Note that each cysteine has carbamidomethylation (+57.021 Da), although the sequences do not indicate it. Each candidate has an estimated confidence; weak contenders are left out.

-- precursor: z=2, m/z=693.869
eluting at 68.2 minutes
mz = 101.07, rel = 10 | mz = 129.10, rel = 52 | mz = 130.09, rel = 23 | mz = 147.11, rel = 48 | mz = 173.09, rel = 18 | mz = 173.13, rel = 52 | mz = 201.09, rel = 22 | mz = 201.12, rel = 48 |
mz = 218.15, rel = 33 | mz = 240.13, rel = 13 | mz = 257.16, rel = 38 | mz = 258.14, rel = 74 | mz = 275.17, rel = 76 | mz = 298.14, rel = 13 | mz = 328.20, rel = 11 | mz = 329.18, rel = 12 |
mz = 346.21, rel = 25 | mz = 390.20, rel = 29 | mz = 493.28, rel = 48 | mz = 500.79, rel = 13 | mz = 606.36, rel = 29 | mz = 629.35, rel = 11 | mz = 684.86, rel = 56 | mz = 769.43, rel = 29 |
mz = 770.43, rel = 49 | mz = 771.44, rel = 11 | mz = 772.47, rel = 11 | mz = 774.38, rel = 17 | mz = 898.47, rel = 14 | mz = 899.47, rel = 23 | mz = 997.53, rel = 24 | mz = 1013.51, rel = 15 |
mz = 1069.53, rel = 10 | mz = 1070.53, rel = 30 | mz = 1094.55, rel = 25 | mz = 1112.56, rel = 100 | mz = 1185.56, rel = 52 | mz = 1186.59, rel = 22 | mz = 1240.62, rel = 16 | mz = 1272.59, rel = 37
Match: EAADLDRLIDQK (prob. 0.99)
Modifications: none
Calculated monoisotopic mass: 1385.7151 Da
Share of listed intensity explained: 52%
Bonds covered: 7 of 11
From protein: Laminin subunit gamma-1 (Lamc1, P02468)
Residues: 1290-1301
Species: Mus musculus
Observed mass: 1385.723 Da
Matched peaks: 101.07 is imm(Q), 129.10 is y1-H2O, 130.09 is y1-NH3, 147.11 is y1, 173.09 is a2, 201.09 is b2, 257.16 is y2-H2O, 258.14 is y2-NH3, 275.17 is y2, 390.20 is y3, 500.79 is y8^2, 629.35 is y11^2, 684.86 is prec-H2O^2, 772.47 is y6, 997.53 is b9, 1094.55 is b10-H2O, 1112.56 is b10, 1240.62 is b11
Probably co-isolated: LSDGNEYLFQAK (2+, m/z 692.84): 201.12 is b2, 218.15 is y2, 346.21 is y3, 493.28 is y4, 606.36 is y5, 769.43 is y6, 898.47 is y7, 1069.53 is y9

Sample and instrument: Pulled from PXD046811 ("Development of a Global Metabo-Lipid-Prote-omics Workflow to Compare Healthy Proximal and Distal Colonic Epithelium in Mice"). The sample derives from Mus musculus. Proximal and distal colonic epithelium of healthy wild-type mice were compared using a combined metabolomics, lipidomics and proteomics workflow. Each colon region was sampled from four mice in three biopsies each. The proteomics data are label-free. For digestion, trypsin was used. Peptides were fragmented with HCD and the spectra were recorded on Q Exactive HF-X.